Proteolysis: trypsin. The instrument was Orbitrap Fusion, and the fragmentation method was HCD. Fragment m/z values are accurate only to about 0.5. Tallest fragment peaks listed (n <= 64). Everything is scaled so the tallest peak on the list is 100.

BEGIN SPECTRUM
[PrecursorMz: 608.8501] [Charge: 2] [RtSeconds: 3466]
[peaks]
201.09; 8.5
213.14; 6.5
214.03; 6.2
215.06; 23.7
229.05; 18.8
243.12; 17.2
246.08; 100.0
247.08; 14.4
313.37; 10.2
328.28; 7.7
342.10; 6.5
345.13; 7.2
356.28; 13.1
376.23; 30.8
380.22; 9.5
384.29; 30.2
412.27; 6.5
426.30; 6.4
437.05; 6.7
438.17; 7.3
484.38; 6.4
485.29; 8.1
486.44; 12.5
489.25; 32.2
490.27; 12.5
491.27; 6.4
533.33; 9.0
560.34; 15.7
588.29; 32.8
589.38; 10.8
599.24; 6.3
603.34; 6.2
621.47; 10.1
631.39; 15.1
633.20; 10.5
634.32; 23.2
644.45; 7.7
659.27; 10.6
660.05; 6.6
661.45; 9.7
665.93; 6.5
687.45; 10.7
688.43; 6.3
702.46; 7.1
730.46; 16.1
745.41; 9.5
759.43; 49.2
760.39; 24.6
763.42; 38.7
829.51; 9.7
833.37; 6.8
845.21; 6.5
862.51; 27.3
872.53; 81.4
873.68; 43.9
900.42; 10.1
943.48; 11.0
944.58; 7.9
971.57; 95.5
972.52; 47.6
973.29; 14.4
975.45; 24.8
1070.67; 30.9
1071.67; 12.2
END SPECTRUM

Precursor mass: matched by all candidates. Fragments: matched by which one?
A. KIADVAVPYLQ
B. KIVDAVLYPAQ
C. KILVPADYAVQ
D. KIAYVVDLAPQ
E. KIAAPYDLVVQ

E
Series b and y, matched ions: 3 for A, 3 for B, 9 for C, 4 for D and 14 for E.

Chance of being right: 99%
Annotated peaks: 229.05: y2-NH3+, 246.08: y2+, 313.37: b3+, 328.28: y3-NH3+, 345.13: y3+, 356.28: a4+, 380.22: b7++, 384.29: b4+, 486.44: b9++, 644.45: b6+, 759.43: b7+, 760.39: b7+ iso1, 833.37: y7+, 872.53: b8+, 873.68: b8+ iso1, 971.57: b9+, 972.52: b9+ iso1, 975.45: y9+, 1070.67: b10+, 1071.67: b10+ iso1